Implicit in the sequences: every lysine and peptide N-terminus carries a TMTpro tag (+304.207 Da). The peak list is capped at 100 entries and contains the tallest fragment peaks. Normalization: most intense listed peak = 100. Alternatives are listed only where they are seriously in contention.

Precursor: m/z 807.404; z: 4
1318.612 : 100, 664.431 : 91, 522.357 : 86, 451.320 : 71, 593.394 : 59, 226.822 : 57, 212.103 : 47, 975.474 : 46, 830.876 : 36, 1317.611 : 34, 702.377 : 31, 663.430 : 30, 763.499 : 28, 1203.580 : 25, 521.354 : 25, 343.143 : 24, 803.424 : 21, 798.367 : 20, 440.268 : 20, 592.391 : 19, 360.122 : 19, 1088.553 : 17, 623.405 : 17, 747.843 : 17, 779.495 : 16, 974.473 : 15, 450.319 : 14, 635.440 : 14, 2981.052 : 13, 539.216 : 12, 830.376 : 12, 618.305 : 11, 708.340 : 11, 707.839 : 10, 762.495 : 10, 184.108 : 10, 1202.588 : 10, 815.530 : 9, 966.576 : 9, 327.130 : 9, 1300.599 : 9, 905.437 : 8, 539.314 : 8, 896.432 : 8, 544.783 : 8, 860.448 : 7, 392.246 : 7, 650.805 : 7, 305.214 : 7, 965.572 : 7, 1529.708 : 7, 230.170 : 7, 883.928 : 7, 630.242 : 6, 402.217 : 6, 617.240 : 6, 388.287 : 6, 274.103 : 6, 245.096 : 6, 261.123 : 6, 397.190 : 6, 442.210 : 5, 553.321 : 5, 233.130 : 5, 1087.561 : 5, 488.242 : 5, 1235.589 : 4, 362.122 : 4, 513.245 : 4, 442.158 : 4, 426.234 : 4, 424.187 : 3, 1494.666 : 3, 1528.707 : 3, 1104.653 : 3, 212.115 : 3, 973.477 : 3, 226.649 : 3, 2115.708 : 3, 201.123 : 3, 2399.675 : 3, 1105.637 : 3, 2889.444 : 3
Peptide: RYEYGFDSGDTITPYYDPM(ox)IAK
Match confidence: strong, 90%
Runners-up: nothing close
Mods: oxidation on M19; Chemical formula: C135[13C]14H218N28[15N]4O45S; Matched intensity: 20%; Cleavages seen: 8 of 21; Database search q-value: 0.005; Taxon: Bdellovibrio bacteriovorus; Neutral mass: 3225.587 Da
Peak annotations: whole tag = 305.214; y(5)++ = 440.268; y(1) = 451.320; y(2) = 522.357; b(7)++ = 618.305; y(3) = 635.440; b(10)++ = 747.843; b(11)++ = 798.367; y(5)-CH4SO = 815.530; b(13)-H2O++ = 896.432; b(13)++ = 905.437; b(7) = 1235.589

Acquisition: The biological material was derived from Bdellovibrio bacteriovorus HD100. Sample details: strain: HD100 and K-12 MG1655; material: cell pellet; genotype: wild type; medium: Ca/HEPES buffer. The proteins underwent trypsin digestion. Spectra were acquired on Orbitrap Fusion Lumos.